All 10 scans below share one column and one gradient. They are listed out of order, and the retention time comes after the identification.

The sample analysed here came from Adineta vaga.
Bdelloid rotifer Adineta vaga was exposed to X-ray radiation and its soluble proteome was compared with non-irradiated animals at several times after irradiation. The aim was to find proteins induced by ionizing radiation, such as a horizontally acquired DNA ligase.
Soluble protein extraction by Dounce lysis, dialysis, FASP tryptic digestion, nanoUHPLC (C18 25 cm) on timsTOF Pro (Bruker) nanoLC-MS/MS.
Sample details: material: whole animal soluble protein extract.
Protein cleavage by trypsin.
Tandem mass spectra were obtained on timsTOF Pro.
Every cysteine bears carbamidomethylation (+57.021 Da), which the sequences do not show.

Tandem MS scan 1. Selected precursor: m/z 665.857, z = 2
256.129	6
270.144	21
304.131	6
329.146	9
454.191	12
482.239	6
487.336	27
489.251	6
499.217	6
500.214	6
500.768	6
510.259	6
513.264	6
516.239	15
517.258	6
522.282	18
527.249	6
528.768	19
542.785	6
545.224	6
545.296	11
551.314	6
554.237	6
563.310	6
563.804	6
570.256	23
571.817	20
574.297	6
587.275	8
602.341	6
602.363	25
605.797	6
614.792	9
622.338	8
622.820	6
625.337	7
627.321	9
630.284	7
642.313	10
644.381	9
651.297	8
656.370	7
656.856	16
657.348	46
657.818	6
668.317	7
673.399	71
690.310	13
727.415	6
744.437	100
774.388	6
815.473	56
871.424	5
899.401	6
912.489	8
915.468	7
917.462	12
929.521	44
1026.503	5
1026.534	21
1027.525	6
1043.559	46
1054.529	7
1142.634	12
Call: STVNNAAADALRK
Probability: 0.99
Annotation: {"270.144": "b3-H2O", "329.146": "int. AAAD", "487.336": "y4", "499.217": "b5-NH3", "516.239": "b5", "522.282": "y10++", "563.310": "y11-NH3++", "570.256": "b6-NH3", "571.817": "y11++", "587.275": "b6", "602.363": "y5", "622.338": "y12++", "656.370": "y6-NH3", "656.856": "parent-H2O++", "657.348": "parent-NH3++", "673.399": "y6", "727.415": "y7-NH3", "744.437": "y7", "815.473": "y8", "912.489": "y9-NH3", "929.521": "y9", "1026.534": "y10-NH3", "1043.559": "y10", "1142.634": "y11"}
Retention time: 16.9 min

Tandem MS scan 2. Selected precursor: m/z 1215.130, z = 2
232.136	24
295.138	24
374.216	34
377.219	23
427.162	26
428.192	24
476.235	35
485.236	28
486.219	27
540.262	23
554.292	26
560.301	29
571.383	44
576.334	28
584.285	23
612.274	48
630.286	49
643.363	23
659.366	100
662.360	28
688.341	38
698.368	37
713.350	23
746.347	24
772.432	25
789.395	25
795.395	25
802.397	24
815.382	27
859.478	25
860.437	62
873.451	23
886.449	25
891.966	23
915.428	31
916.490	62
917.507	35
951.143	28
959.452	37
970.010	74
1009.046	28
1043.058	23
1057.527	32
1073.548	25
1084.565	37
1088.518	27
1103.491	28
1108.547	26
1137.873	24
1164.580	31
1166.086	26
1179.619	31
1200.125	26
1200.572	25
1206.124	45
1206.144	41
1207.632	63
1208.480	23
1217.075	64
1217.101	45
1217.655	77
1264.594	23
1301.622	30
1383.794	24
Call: GNQQTTSLESGLPTVGSIVWAAGR
Probability: 0.99
Annotation: {"232.136": "y2", "374.216": "y4", "428.192": "b4", "560.301": "y5", "612.274": "b6-H2O", "630.286": "b6", "659.366": "y6", "772.432": "y7", "859.478": "y8", "891.966": "y18-NH3++", "916.490": "y9", "959.452": "b9", "1103.491": "b11", "1206.124": "parent-H2O++", "1383.794": "y14"}
Retention time: 82.0 min

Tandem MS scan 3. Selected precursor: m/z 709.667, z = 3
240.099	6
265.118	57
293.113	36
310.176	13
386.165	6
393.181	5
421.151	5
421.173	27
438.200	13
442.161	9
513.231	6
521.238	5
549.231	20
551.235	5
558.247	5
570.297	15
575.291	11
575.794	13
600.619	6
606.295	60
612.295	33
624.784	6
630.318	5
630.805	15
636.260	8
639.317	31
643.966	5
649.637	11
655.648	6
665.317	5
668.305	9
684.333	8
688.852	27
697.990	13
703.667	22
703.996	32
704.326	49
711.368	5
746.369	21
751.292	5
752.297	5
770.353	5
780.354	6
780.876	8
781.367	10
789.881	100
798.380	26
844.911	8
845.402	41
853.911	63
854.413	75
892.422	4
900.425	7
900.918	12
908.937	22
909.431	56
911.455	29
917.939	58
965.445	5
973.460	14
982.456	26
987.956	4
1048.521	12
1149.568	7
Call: YEQQSDVQTHINNPYYK
Probability: 0.99
Annotation: {"265.118": "a2", "293.113": "b2", "310.176": "y2", "386.165": "int. EQQ", "393.181": "a3", "421.173": "b3", "521.238": "a4", "549.231": "b4", "570.297": "y4", "575.291": "y9++", "575.794": "y9++ isotope", "612.295": "y15+++", "630.318": "y10-H2O++", "630.805": "y10-NH3++", "636.260": "b5", "639.317": "y10++", "665.317": "b11++", "684.333": "y5", "688.852": "y11++", "703.667": "parent-H2O+++", "703.996": "parent-NH3+++", "704.326": "parent-NH3+++ isotope", "746.369": "y12++", "751.292": "b6", "770.353": "b13-H2O++", "780.876": "y13-H2O++", "789.881": "y13++", "798.380": "y6", "844.911": "y14-H2O++", "845.402": "y14-NH3++", "853.911": "y14++", "854.413": "y14++ isotope", "908.937": "y15-H2O++", "909.431": "y15-NH3++", "911.455": "y7", "917.939": "y15++", "973.460": "y16-H2O++", "982.456": "y16++", "1048.521": "y8", "1149.568": "y9"}
Retention time: 34.6 min

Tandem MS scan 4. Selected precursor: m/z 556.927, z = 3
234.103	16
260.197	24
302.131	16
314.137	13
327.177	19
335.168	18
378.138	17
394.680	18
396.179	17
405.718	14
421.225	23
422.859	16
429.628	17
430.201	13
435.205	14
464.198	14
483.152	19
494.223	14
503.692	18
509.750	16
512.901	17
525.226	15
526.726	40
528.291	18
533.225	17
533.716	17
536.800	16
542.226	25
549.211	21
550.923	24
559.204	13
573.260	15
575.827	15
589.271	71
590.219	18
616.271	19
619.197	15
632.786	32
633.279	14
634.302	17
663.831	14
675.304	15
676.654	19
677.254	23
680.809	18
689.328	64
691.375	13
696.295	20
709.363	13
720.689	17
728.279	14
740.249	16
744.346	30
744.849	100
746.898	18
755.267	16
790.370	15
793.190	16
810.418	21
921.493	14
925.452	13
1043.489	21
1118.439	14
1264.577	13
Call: YQLSHDDSYHYLK
Probability: 0.99
Annotation: {"260.197": "y2", "405.718": "y6++", "464.198": "int. YHY", "550.923": "parent-H2O+++", "589.271": "y9++", "632.786": "y10++", "680.809": "y11-NH3++", "689.328": "y11++", "696.295": "b11-H2O++", "744.346": "b6", "744.849": "y12-NH3++", "810.418": "y6", "925.452": "y7", "1264.577": "y10"}
Retention time: 28.9 min

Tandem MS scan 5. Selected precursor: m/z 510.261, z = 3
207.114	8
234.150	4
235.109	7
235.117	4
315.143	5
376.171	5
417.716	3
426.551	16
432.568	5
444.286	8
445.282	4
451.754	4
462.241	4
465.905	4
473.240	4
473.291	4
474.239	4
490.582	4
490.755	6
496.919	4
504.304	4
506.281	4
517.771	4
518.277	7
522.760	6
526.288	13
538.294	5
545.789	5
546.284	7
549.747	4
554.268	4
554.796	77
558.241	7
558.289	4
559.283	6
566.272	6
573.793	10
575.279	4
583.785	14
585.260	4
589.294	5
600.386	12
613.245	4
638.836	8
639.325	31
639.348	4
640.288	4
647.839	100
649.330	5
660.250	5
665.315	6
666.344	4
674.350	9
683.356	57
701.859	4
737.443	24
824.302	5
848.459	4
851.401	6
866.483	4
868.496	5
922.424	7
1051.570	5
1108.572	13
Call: YAWGANEHRPISK
Probability: 0.99
Annotation: {"207.114": "a2", "235.109": "b2", "315.143": "int. AWG", "444.286": "y4", "504.304": "int. HRPI", "517.771": "y9-NH3++", "526.288": "y9++", "545.789": "y10-H2O++", "546.284": "y10-NH3++", "554.796": "y10++", "600.386": "y5", "638.836": "y11-H2O++", "639.325": "y11-NH3++", "647.839": "y11++", "674.350": "y12-H2O++", "683.356": "y12++", "737.443": "y6", "866.483": "y7", "1051.570": "y9"}
Retention time: 16.2 min

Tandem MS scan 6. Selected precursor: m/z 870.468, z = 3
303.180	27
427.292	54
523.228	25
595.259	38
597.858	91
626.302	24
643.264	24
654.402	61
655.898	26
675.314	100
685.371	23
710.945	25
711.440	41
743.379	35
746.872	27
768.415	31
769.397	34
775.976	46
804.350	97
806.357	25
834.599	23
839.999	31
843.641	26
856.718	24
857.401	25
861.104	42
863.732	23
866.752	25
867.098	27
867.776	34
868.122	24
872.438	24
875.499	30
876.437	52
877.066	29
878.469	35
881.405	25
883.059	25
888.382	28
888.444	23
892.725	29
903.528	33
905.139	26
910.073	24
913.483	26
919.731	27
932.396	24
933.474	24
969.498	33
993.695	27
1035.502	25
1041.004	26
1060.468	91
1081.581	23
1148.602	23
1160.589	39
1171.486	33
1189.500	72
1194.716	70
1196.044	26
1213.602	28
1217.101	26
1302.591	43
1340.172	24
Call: TVILLKPNSDLLIEQQEQDEQR
Probability: 0.99
Annotation: {"303.180": "y2", "427.292": "b4", "595.259": "y9++", "597.858": "b11++", "654.402": "b12++", "675.314": "y5", "710.945": "b13++", "804.350": "y6", "857.401": "y14-NH3++", "903.528": "b16++", "932.396": "y7", "1035.502": "y17++", "1060.468": "y8", "1148.602": "y19++", "1171.486": "y9-H2O", "1189.500": "y9", "1194.716": "b11", "1302.591": "y10"}
Retention time: 64.5 min

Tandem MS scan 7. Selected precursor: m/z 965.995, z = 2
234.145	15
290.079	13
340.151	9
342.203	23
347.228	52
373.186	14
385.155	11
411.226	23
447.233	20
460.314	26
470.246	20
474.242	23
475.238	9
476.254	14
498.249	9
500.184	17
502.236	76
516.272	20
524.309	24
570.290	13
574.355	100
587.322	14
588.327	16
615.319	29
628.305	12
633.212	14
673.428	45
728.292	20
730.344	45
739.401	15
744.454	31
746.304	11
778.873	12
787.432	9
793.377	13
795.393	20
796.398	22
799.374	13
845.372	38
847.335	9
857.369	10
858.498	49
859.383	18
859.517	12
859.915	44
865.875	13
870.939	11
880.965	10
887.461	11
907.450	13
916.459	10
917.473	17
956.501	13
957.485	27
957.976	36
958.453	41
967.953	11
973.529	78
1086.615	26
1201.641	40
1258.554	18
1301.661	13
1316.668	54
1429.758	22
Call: VLECIDDLDNAVNLISK
Probability: 0.99
Annotation: {"234.145": "y2", "290.079": "int. EC", "342.203": "b3", "347.228": "y3", "460.314": "y4", "502.236": "b4", "574.355": "y5", "587.322": "a5", "615.319": "b5", "673.428": "y6", "730.344": "b6", "744.454": "y7", "795.393": "y14++", "845.372": "b7", "858.498": "y8", "859.915": "y15++", "907.450": "y16-H2O++", "916.459": "y16++", "956.501": "y9-NH3", "957.485": "parent-NH3++", "958.453": "b8", "973.529": "y9", "1086.615": "y10", "1201.641": "y11", "1258.554": "b11", "1316.668": "y12", "1429.758": "y13"}
Retention time: 84.7 min

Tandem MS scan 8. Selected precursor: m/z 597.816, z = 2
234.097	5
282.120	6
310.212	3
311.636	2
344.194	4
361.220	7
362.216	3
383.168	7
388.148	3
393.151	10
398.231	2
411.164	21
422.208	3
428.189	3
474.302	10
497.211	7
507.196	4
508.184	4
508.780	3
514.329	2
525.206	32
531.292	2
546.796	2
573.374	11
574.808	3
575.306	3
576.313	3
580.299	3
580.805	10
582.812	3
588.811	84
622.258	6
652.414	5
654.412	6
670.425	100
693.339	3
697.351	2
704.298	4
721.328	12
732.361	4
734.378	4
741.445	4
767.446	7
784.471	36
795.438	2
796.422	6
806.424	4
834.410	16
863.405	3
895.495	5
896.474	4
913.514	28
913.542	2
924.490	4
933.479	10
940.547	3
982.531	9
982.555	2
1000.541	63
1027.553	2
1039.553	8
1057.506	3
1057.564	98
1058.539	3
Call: HGSENPVLVSR
Probability: 0.99
Annotation: {"282.120": "b3", "310.212": "int. PVL", "311.636": "b6++", "344.194": "y3-NH3", "361.220": "y3", "383.168": "a4", "388.148": "int. GSEN", "393.151": "b4-H2O", "411.164": "b4", "474.302": "y4", "497.211": "a5", "507.196": "b5-H2O", "508.184": "b5-NH3", "525.206": "b5", "573.374": "y5", "588.811": "parent-H2O++", "622.258": "b6", "652.414": "y6-H2O", "670.425": "y6", "704.298": "b7-NH3", "721.328": "b7", "767.446": "y7-NH3", "784.471": "y7", "834.410": "b8", "895.495": "y8-H2O", "896.474": "y8-NH3", "913.514": "y8", "933.479": "b9", "982.531": "y9-H2O", "1000.541": "y9", "1039.553": "y10-H2O", "1057.564": "y10"}
Retention time: 12.9 min

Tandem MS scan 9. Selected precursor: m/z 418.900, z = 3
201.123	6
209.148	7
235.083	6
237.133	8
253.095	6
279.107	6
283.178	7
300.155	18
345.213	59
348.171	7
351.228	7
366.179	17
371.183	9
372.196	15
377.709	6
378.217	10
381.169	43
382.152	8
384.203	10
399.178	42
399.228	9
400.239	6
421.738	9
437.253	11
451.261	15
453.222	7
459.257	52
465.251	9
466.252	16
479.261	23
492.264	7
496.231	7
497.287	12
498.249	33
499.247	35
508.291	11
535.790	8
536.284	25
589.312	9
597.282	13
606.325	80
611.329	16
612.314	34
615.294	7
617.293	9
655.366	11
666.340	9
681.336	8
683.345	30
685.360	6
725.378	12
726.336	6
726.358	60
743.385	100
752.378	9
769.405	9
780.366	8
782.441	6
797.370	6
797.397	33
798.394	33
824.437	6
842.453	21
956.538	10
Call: LADIVHFNPTK
Probability: 0.99
Annotation: {"300.155": "b3", "345.213": "y3", "372.196": "y6++", "384.203": "int. VHF", "399.178": "int. HFN", "459.257": "y4", "496.231": "int. HFNP", "497.287": "int. IVHF", "498.249": "int. VHFN", "535.790": "y9++", "606.325": "y5", "725.378": "y6-H2O", "726.358": "y6-NH3", "743.385": "y6", "824.437": "y7-H2O", "842.453": "y7"}
Retention time: 42.4 min

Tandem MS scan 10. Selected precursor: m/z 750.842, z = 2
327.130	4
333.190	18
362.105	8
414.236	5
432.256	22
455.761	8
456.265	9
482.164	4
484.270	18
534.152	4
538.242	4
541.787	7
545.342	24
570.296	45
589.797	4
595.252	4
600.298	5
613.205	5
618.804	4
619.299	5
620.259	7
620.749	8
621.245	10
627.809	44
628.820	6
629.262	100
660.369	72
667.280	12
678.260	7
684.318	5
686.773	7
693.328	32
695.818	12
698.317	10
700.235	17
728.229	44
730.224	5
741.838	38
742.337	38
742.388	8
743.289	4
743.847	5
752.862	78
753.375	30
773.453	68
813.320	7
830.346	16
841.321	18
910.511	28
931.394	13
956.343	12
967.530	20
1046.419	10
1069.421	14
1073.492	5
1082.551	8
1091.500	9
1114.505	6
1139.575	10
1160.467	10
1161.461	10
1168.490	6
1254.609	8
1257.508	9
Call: DMDGDGHLDIVTGR
Probability: 0.99
Annotation: {"333.190": "y3", "362.105": "b3", "432.256": "y4", "455.761": "y8++", "456.265": "y8++ isotope", "484.270": "y9++", "534.152": "b5", "541.787": "y10++", "545.342": "y5", "570.296": "y11++", "618.804": "y12-H2O++", "619.299": "y12-NH3++", "627.809": "y12++", "660.369": "y6", "684.318": "y13-H2O++", "693.328": "y13++", "700.235": "a7", "728.229": "b7", "741.838": "parent-H2O++", "742.337": "parent-NH3++", "773.453": "y7", "813.320": "a8", "841.321": "b8", "910.511": "y8", "956.343": "b9", "967.530": "y9", "1069.421": "b10", "1082.551": "y10", "1139.575": "y11", "1168.490": "b11", "1254.609": "y12"}
Retention time: 41.6 min